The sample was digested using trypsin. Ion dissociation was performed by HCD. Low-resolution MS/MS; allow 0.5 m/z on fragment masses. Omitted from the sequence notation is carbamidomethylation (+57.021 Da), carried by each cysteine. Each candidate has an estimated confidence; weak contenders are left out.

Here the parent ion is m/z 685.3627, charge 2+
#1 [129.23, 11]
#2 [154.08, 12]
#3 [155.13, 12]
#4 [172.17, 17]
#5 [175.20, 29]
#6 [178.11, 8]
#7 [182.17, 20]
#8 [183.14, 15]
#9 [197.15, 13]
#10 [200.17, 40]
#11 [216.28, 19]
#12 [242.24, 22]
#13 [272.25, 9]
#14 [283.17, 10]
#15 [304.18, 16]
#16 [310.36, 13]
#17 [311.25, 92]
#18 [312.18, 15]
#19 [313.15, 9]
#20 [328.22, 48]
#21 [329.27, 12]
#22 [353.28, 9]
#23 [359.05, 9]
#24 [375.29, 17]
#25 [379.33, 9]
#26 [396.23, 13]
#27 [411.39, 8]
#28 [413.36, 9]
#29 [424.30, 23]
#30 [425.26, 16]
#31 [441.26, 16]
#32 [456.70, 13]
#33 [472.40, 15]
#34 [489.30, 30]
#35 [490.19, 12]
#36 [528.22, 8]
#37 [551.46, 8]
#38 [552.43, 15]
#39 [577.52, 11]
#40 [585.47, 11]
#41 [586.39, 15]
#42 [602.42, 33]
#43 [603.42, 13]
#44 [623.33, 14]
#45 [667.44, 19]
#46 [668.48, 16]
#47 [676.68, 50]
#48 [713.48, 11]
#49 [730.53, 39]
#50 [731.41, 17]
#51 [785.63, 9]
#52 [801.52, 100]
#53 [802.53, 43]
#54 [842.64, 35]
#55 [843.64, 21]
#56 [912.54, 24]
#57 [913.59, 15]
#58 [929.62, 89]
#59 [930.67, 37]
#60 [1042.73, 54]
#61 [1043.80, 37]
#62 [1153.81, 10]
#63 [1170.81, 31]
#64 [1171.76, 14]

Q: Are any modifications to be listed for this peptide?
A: None.

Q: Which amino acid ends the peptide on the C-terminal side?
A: Arginine (R)

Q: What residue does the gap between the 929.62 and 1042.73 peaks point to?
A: Measured gap 113.11 versus residue mass 113.08: a match to leucine or isoleucine (L/I).

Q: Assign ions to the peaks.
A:
a2+ 172.17
y1+ 175.20
b2-H2O+ 182.17
b2+ 200.17
y2+ 304.18
b3-NH3+ 311.25
b3+ 328.22
y3+ 375.29
a4+ 413.36
b4-NH3+ 424.30
b4+ 441.26
y4+ 489.30
y4+ M+1 490.19
b5-H2O+ 551.46
b5-NH3+ 552.43
y5+ 602.42
y5+ M+1 603.42
b6-NH3+ 623.33
precursor-H2O++ 676.68
y6-NH3+ 713.48
y6+ 730.53
y6+ M+1 731.41
y7+ 801.52
y7+ M+1 802.53
y8-NH3+ 912.54
y8-NH3+ M+1 913.59
y8+ 929.62
y8+ M+1 930.67
y9+ 1042.73
y9+ M+1 1043.80
y10+ 1170.81
y10+ M+1 1171.76

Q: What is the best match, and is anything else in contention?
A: QAQLQAQLNAER (0.99)

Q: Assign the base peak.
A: Ion: y7+. m/z: 801.52. Corresponds to the last 7 residues (AQLNAER), charge 1+.

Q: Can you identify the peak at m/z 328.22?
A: The peak at m/z 328.22 comes from b3+, that is, the first 3 residues (QAQ), charge 1+.

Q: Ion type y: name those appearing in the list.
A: y1, y2, y3, y4, y5, y6, y7, y8, y9 and y10.